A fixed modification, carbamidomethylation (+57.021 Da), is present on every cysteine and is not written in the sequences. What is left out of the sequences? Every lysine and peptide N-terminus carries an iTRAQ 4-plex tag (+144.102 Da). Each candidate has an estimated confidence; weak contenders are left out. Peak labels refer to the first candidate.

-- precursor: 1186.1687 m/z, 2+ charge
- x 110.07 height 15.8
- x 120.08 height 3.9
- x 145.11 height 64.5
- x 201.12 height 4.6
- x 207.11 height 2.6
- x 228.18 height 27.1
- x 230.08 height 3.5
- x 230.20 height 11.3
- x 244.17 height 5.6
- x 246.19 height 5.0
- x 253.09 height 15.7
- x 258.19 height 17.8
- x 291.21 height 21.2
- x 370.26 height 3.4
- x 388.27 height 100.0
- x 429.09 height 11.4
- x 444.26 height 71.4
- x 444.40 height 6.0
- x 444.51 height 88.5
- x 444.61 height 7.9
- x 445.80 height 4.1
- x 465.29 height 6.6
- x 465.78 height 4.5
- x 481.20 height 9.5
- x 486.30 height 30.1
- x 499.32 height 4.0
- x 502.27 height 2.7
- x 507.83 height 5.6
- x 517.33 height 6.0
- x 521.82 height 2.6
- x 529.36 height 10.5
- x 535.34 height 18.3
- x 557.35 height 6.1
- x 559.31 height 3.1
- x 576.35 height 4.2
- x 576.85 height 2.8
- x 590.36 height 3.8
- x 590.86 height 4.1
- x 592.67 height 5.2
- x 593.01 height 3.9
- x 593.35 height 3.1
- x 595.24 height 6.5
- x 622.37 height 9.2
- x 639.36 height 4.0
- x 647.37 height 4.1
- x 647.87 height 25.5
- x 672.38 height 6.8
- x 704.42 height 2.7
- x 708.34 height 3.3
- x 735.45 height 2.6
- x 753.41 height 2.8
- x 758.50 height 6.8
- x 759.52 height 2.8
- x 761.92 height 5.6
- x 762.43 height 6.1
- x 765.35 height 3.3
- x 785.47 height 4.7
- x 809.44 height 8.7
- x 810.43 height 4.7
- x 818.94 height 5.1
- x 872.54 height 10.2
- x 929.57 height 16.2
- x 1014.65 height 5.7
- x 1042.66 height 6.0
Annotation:
  291.21 y(1)
  388.27 y(2)
  535.34 y(3)
  622.37 y(4)
  735.45 y(5)
  258.19 b(1)
  486.30 b(3)
  758.50 b(4)
  872.54 b(5)
  929.57 b(6)
  1042.66 b(7)
  590.36 b(8)^2
  647.87 b(9)^2
  704.42 b(10)^2
  761.92 b(11)^2
  818.94 b(12)^2
  370.26 y(2)-H2O
  517.33 y(3)-H2O
  639.36 b(9)-NH3^2
  753.41 b(11)-NH3^2
  810.43 b(12)-NH3^2
  230.20 a(1)
  1014.65 a(7)
  201.12 internal IS
  230.08 internal DN
  253.09 internal HD
  481.20 internal HDLD
  557.35 internal KNGI
  110.07 imm. H
  120.08 imm. F
  145.11 tag ion
  762.43 b(11)^2 13C
Ranked matches:
1. IIDKNGIHDLDNISFPK | 99%
Modified residues: only the fixed ones | Elemental formula: C99[13C]9H175N26[15N]3O30 | Matched intensity: 57% | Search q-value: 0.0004 | Protein match: Proteasome subunit beta type-2 (PSMB2, P49721) | Position in protein: 182-198 | Observed mass: 2370.323 Da

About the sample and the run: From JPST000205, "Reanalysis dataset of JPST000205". Species sampled: Homo sapiens. Quantitative proteomics comparing a metastatic clone of the colorectal cancer cell line HCT116 with its non-metastatic parent clone. Samples were iTRAQ 4-plex labelled (metastatic: 116/117. Experimental condition: strain: HCT116; material: cells; health: colorectal cancer; itraq mix: metastatic clone (116, 117) vs non-metastatic parent clone (114, 115). Cleaved with trypsin. The measurements were made on LTQ Orbitrap Velos.